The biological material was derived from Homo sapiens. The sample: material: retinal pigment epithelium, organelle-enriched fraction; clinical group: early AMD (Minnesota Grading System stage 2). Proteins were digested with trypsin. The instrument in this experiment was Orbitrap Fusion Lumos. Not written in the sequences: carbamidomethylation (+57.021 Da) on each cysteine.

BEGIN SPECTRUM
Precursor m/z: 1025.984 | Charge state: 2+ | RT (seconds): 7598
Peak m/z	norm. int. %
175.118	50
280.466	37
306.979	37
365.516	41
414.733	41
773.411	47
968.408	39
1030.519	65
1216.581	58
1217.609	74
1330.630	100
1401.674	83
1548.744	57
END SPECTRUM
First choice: LGTACFANWQEAAEVLDR, probable, 90%
PTMs: only the fixed ones; Theoretical neutral mass: 2049.9578 Da; Explained intensity: 63%; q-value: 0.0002; From protein: Nucleoredoxin-like protein 1 (NXNL1, Q96CM4); Location: 144-161; Species: Homo sapiens; Observed mass: 2049.953 Da
Ions assigned: 175.118 y1; 773.411 y7; 1030.519 y9; 1216.581 y10; 1330.630 y11; 1401.674 y12; 1548.744 y13